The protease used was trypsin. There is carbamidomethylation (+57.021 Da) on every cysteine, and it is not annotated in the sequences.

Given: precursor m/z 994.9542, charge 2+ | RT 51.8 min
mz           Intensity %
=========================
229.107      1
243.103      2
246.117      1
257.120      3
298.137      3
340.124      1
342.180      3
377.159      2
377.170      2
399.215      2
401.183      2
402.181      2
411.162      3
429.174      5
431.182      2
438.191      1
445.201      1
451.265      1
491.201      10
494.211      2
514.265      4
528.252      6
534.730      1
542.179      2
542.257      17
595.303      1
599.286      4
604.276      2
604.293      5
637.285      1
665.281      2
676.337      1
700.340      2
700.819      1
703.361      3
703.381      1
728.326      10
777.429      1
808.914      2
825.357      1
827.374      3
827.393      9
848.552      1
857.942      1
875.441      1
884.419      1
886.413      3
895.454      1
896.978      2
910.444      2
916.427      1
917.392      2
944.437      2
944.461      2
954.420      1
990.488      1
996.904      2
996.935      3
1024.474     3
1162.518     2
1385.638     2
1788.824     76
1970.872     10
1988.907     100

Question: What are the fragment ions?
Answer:
y3+	377.17
y4+	491.20
y5+	604.29
y6+	703.36
y8+	875.44
y9+	990.49
y11+	1162.52
y17+	1788.82
b3+	298.14
b4+	429.17
b5+	542.26
b6+	599.29
b7+	728.33
b8+	827.39
b9+	884.42
b14+	1385.64
y17-NH3++	886.41
b4-H2O+	411.16
a4+	401.18
a5+	514.27
precursor+	1988.91

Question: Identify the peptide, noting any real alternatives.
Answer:
1. AEPMLGEVGDDATVINDDK (almost certain, 99%)